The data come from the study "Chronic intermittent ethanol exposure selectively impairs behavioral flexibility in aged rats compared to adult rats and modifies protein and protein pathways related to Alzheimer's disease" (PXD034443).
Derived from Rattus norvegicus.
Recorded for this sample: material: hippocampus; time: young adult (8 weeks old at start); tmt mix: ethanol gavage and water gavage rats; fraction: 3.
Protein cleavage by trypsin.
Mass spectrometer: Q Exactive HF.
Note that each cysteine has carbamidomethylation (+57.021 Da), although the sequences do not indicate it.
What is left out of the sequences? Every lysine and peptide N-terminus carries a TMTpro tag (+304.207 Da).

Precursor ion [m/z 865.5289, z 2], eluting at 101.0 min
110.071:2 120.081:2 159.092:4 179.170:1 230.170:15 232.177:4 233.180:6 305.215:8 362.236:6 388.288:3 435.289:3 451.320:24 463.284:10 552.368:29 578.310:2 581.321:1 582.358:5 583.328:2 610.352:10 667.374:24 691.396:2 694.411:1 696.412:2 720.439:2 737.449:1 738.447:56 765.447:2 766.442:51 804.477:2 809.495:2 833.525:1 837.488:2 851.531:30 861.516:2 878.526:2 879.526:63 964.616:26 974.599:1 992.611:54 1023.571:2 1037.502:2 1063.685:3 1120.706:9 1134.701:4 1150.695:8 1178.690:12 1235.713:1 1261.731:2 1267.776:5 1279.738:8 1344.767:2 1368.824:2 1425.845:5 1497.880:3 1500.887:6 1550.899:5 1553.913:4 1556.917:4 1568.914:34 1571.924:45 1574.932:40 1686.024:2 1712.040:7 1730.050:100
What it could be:
#1 GTFGVLLWTK (0.99)
Modified residues: only the fixed ones; Formula: C71[13C]14H134N14[15N]4O19; Source protein: Glutathione S-transferase theta-2 (Gstt2, P30713); Protein positions: 108-117; Neutral mass: 1729.043 Da; Stretches of unproven order: none
Marked peaks: imm(F) 120.08, imm(W) 159.09, cleaved tag 305.22, b1 362.24, a2 435.29, y1 451.32, b2 463.28, y2 552.37, a3 582.36, b3 610.35, b4 667.37, y3-H2O 720.44, y3 738.45, b5 766.44, y4-H2O 833.53, y4 851.53, b6-H2O 861.52, b6 879.53, y5 964.62, b7-H2O 974.60, b7 992.61, y6 1063.69, y7 1120.71, a8 1150.70, b8 1178.69, b9-H2O 1261.73, y8 1267.78, b9 1279.74, y9 1368.82, p 1730.05